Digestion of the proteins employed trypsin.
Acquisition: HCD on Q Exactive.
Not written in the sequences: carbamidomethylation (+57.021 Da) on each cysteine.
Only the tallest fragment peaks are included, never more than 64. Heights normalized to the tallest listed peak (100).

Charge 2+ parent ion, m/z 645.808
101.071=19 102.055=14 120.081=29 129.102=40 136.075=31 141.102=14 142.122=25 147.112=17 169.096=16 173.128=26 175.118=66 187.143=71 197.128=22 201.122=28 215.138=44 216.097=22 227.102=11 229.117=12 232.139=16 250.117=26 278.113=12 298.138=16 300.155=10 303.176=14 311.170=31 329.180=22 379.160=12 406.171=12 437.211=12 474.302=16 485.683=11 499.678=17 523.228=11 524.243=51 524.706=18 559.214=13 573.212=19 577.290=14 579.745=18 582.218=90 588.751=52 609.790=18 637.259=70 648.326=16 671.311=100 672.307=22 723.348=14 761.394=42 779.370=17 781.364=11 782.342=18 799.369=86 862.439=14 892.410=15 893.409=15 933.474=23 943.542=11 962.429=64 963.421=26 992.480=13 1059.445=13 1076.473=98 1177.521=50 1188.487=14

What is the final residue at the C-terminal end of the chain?
That is arginine (R).

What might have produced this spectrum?
ITNYQFSFDR
Confidence in the match: firm

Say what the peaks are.
101.07 (Imm-Q); 120.08 (Imm-F); 136.08 (Imm-Y); 175.12 (y1); 187.14 (a2); 197.13 (b2-H2O); 215.14 (b2); 216.10 (internal TN); 250.12 (internal NY-CO); 278.11 (internal NY); 311.17 (b3-H2O); 329.18 (b3); 379.16 (internal TNY); 406.17 (internal NYQ); 437.21 (y3); 524.24 (y4); 671.31 (y5); 781.36 (y6-H2O); 782.34 (y6-NH3); 799.37 (y6); 962.43 (y7); 1059.45 (y8-NH3); 1076.47 (y8); 1177.52 (y9)

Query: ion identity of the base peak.
m/z 671.311 is y5: the last 5 residues (FSFDR), charge 1+.

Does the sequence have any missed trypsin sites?
None.